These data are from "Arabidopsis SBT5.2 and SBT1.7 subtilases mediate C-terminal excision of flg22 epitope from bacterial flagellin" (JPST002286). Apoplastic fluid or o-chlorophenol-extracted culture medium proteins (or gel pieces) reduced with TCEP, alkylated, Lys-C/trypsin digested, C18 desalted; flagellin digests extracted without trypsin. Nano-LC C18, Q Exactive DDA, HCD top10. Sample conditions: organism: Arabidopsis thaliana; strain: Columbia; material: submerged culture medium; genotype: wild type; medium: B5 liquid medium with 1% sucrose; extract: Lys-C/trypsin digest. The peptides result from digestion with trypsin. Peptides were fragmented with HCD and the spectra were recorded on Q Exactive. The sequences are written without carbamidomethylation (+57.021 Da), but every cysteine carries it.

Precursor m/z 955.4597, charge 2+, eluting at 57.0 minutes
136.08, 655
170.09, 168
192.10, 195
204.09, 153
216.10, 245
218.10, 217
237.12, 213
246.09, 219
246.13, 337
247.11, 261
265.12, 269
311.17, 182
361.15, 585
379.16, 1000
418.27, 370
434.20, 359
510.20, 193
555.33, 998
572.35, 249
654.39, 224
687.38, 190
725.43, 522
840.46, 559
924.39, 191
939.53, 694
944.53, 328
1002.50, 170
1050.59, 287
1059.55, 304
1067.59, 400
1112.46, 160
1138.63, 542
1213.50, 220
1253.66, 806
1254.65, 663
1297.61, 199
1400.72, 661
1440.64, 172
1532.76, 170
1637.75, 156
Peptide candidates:
  YTNMFDAQVDAVHSALK (99%)
Calculated mass: 1908.9040 Da; Mass error: +0.4 ppm; Matched intensity: 67%; Backbone bonds with an ion: 12 of 16; Order taken from the database: Y1-T2, S14-K17
Matched peaks: y4 at 418.27, y5 +H at 555.33, y6 +V at 654.39, y7 +A at 725.43, y8 +D at 840.46, y9 +V at 939.53, y10 +Q at 1067.59, y11 +A at 1138.63, y12 +D at 1253.66, y13 +F at 1400.72, b2 +YT at 265.12, b3 +N at 379.16, b4 +M at 510.20, b2-H2O at 247.11, b3-H2O at 361.15, a2 at 237.12, internal TN at 216.10, internal NM-CO at 218.10, internal NM at 246.09, imm(Y) at 136.08